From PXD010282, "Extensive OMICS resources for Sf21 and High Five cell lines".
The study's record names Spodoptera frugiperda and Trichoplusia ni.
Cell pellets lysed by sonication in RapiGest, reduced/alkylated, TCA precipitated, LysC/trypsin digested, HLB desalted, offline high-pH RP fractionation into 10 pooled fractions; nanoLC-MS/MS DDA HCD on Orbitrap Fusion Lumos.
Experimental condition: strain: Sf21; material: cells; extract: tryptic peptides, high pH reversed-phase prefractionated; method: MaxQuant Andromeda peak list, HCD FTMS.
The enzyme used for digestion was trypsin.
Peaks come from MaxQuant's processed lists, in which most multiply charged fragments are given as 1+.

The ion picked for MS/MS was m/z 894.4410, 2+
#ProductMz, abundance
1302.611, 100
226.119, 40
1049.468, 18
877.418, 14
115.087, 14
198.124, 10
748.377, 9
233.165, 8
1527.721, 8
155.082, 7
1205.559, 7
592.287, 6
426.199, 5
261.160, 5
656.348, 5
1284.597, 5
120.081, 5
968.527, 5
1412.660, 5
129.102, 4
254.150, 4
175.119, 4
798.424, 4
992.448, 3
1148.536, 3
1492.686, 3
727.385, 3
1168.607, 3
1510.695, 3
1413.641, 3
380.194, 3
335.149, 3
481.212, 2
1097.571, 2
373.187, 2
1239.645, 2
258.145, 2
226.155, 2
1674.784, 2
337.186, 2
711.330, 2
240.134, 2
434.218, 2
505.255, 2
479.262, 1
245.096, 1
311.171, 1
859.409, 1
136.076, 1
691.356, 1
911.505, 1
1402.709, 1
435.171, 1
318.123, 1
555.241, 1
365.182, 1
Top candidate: IFPQPGVGDEGVSAVC[Carbamidomethyl]R, firm
Modified residues: carbamidomethylation on C16; Elemental formula: C77H122N22O25S; Theoretical neutral mass: 1786.8672 Da; Share of listed intensity explained: 83%; Bond coverage: 15 of 16; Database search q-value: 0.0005
Peak assignments:
  120.081 imm F
  155.082 internal-PG
  175.119 y1
  198.124 internal-PQ-CO
  226.119 internal-PQ
  233.165 a2
  240.134 internal-VSA-H2O
  254.150 internal-PGV
  258.145 internal-VSA
  261.160 b2
  311.171 internal-PGVG
  318.123 y2-NH3
  335.149 y2
  373.187 internal-FPQ
  380.194 internal-PQPG
  426.199 internal-PGVGD
  434.218 y3
  479.262 internal-PQPGV
  505.255 y4
  555.241 internal-PGVGDE
  592.287 y5
  691.356 y6
  748.377 y7
  859.409 y8-H2O
  877.418 y8
  992.448 y9
  1049.468 y10
  1148.536 y11
  1205.559 y12
  1284.597 y13-H2O
  1302.611 y13
  1412.660 y14-H2O
  1413.641 y14-NH3
  1510.695 y15-NH3
  1527.721 y15
  1674.784 y16